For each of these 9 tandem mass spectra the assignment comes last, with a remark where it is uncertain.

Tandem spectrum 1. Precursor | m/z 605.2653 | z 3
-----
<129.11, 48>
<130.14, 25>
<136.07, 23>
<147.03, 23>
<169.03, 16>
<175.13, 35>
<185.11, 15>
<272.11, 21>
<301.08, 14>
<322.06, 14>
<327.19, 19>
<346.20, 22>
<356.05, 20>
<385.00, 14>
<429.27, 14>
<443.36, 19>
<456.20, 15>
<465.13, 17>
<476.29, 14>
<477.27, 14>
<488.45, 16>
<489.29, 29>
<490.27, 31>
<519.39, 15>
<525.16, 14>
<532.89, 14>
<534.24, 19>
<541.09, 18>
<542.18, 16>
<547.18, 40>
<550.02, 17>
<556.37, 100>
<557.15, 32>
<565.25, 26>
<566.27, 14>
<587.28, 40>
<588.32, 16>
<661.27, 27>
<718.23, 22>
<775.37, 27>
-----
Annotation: -
Likeliest peptide: unknown

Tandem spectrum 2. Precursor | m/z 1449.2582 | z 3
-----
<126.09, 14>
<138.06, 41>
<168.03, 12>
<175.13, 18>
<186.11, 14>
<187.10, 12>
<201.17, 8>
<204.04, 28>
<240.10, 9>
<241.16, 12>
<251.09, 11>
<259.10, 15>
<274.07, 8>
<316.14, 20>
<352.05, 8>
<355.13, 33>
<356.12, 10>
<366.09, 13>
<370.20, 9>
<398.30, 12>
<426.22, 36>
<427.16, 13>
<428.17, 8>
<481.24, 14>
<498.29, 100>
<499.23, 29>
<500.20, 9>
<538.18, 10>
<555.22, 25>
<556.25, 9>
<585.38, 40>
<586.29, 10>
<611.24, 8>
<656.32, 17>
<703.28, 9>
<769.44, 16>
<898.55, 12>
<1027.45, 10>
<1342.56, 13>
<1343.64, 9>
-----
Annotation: -
Likeliest peptide: no reliable match

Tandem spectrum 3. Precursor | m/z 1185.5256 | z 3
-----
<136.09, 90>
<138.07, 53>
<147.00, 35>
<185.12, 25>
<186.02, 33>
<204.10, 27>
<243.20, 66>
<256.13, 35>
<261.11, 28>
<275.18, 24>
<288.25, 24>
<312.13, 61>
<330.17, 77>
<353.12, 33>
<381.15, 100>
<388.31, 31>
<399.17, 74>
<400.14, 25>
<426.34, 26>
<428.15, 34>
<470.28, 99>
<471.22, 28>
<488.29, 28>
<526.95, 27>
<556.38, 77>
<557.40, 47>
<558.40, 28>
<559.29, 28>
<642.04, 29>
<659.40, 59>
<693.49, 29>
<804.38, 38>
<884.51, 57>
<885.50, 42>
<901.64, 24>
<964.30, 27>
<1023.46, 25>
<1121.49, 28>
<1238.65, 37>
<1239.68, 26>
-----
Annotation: -
Likeliest peptide: not identified

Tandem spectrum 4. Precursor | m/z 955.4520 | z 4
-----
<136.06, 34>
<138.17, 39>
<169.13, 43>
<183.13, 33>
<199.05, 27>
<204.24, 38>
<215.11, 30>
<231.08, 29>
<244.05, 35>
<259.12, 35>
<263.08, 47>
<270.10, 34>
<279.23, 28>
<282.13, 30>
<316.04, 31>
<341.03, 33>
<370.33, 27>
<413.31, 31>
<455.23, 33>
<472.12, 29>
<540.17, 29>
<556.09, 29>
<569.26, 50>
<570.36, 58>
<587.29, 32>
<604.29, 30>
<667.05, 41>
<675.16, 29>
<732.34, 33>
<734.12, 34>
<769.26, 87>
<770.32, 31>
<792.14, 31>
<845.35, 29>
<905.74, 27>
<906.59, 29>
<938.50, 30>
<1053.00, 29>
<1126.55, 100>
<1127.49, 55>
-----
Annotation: -
Likeliest peptide: unidentified

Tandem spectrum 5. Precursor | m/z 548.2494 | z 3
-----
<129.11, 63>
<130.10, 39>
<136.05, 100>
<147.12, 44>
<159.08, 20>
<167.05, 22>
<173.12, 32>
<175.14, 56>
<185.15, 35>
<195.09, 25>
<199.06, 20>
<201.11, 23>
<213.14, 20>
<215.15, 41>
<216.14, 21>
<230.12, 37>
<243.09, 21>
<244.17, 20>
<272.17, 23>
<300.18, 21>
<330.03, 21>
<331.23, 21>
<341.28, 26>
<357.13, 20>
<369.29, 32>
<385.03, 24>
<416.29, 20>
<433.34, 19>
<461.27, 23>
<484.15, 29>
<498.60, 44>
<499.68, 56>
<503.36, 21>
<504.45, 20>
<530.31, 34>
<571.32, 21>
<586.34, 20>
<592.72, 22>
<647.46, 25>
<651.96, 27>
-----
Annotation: -
Likeliest peptide: no peptide assigned

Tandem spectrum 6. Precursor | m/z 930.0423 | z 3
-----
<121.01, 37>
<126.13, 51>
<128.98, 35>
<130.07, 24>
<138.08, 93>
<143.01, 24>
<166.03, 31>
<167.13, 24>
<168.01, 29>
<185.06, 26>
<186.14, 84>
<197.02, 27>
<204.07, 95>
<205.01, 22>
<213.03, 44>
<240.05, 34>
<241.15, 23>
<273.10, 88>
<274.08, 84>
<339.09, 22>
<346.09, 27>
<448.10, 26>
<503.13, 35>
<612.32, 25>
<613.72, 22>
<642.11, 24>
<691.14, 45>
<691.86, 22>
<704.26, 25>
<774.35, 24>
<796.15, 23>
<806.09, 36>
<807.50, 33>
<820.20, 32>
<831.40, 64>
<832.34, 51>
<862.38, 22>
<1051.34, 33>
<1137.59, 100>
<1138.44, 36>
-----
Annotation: -
Likeliest peptide: unassigned

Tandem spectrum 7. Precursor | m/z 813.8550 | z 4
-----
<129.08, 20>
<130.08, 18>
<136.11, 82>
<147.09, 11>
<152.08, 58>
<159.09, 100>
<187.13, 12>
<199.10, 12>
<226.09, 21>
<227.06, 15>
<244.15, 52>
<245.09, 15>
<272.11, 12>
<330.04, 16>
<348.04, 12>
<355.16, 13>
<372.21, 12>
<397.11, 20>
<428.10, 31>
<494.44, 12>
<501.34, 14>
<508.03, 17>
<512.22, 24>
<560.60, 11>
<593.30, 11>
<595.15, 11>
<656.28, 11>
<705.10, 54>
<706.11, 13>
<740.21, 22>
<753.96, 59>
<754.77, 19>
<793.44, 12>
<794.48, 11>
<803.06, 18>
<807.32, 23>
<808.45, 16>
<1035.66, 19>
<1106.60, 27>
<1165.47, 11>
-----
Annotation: -
Likeliest peptide: no peptide assigned

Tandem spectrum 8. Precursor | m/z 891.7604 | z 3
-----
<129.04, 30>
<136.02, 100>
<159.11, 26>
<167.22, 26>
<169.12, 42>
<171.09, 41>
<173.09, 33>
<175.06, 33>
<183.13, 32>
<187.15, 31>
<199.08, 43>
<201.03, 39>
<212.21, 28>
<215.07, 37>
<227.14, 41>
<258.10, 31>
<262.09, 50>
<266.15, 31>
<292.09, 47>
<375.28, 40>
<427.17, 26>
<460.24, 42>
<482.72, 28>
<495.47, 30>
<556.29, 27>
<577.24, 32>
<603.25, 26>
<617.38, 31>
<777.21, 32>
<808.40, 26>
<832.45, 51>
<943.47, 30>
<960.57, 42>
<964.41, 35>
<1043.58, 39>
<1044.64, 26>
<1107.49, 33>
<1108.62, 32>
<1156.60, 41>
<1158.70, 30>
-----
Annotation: -
Likeliest peptide: unknown

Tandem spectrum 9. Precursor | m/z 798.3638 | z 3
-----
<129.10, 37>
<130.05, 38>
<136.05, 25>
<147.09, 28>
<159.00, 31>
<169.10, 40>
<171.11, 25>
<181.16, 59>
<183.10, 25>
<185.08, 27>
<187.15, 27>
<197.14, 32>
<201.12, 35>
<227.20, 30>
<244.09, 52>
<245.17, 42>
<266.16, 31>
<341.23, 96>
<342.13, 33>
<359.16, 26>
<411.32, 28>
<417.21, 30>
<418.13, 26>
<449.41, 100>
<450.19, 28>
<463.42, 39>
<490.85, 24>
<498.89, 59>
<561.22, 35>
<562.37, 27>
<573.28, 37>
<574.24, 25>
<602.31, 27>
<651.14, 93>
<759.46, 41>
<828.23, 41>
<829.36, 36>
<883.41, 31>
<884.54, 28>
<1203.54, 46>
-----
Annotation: -
Likeliest peptide: none found

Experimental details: Source organism: Mus musculus. Source instrument: Orbitrap Fusion Lumos. Fragment masses are of low resolution, good to about 0.5 m/z.